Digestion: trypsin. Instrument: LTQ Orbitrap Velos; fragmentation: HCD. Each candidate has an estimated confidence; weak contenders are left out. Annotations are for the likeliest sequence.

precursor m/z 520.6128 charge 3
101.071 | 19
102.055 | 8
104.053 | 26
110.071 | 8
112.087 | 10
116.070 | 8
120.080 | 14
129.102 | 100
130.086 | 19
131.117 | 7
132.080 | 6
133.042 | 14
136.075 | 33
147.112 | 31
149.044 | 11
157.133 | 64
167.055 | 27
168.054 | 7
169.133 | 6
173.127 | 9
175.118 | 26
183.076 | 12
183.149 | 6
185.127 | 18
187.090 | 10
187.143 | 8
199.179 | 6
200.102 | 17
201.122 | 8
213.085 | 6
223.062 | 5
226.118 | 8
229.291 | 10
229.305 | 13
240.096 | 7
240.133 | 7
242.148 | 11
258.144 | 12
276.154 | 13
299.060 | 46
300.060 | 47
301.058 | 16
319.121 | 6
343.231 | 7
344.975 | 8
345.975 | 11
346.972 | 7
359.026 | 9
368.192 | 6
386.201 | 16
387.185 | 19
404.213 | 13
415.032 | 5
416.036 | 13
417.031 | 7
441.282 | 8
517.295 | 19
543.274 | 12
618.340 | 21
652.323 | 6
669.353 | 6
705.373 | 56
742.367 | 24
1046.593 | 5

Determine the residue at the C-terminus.
Lysine (K)

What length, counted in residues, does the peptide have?
It contains 14 residues.

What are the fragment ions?
imm. Q (101.071) | imm. E (102.055) | y1-H2O (129.102) | y1-NH3 (130.086) | y1 (147.112) | b2-NH3 (183.076) | b2 (200.102) | y2-H2O (258.144) | y2 (276.154) | y3-H2O (386.201) | y3-NH3 (387.185) | y3 (404.213) | b4 (441.282) | y4 (517.295) | y5 (618.340) | y6 (705.373) | b7 (742.367)

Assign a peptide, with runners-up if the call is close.
AQKLADDLSTLQEK, 0.99

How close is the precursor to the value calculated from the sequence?
By calculation the m/z is 520.6140, which means an error of -2.4 ppm.